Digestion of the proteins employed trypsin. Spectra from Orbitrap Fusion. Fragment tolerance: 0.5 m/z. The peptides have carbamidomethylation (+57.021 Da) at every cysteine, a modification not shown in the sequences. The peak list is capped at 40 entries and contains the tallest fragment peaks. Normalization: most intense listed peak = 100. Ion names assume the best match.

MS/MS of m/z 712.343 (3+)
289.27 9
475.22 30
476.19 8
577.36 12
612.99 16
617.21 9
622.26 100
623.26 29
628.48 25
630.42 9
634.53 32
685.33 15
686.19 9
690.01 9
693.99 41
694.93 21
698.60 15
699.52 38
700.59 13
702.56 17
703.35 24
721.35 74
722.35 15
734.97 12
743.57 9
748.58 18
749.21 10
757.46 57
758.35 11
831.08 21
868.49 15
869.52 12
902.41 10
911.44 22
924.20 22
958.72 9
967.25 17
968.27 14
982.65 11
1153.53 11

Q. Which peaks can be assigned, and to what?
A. 289.27 = y3, 475.22 = y4, 622.26 = y5, 721.35 = y6, 868.49 = y7, 612.99 = y11^2, 902.41 = y16^2, 967.25 = y17^2, 911.44 = b8, 1153.53 = b11, 577.36 = b11^2, 634.53 = b12^2, 757.46 = b14^2, 831.08 = b15^2, 924.20 = b16^2, 703.35 = y6-H2O, 748.58 = b14-H2O^2, 476.19 = y4 M+1, 623.26 = y5 M+1, 722.35 = y6 M+1

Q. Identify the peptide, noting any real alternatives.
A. AMEVTHELGGQNFVFWGGR
Assignment confidence: 99%
Could also be: n/a

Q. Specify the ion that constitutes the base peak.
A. What appears at m/z 622.26 is y5, namely the last 5 residues (FWGGR), charge 1+.

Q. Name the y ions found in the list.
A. y3, y4, y5, y6, y7, y11, y16 and y17.

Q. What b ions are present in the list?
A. b8, b11, b12, b14, b15 and b16.

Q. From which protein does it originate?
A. Xylose isomerase (KP509_03G048400, A0A8T2V7G7), residues 216 to 234.